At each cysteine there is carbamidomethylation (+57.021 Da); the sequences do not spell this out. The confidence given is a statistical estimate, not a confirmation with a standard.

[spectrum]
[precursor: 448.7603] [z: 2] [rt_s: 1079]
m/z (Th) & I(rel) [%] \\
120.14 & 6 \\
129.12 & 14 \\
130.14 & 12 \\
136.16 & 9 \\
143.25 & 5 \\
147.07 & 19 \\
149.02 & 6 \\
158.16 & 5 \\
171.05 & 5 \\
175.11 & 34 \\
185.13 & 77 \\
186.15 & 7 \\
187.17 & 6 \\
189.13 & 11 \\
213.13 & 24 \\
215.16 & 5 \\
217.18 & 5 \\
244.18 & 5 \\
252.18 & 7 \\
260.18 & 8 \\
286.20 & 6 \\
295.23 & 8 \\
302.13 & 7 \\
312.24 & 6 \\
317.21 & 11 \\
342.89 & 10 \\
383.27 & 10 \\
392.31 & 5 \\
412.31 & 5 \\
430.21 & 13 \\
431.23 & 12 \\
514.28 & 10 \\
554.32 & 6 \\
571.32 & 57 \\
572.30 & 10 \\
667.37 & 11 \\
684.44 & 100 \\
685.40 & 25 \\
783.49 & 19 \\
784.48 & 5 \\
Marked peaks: 684.44 y(6); 185.13 a(2); 571.32 y(5); 175.11 y(1); 685.40 y(6)+i; 213.13 b(2); 783.49 y(7); 667.37 y(6)-17; 514.28 y(4) or b(5); 572.30 y(5)+i; 342.89 y(6)^2; 383.27 y(3) or b(4); 295.23 y(2)-17; 286.20 y(5)^2; 554.32 y(5)-17; 312.24 y(2); 392.31 y(7)^2; 784.48 y(7)+i; 158.16 y(1)-17
Hits:
  IVLGMAHR (0.99)
Modified residues: none | Precursor error: -0.2 ppm | Share of listed intensity explained: 71% | Bond coverage: 5 of 7 | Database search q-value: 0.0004 | Observed mass: 895.506 Da | Order taken from the database: G4-A6

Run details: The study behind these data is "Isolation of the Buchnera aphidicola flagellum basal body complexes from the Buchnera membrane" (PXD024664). Source species: Buchnera aphidicola str. APS (Acyrthosiphon pisum). Buchnera cells isolated from pea aphids, lysed (lysozyme, EDTA, Triton, DNase), pH 10, 5000g spins, 30,000g pellet in TET buffer; SDS-PAGE bands excised; C18 nanoLC-MS/MS on Orbitrap Fusion, HCD; SEQUEST/Proteome Discoverer. Sample conditions: strain: APS (symbiont of Acyrthosiphon pisum); material: Buchnera cells isolated from pea aphids; host: Acyrthosiphon pisum line LSR1, 4th instar. The protein sample was treated with trypsin for digestion. MS instrument: Orbitrap Fusion. Expect fragment mass errors of up to 0.5 m/z.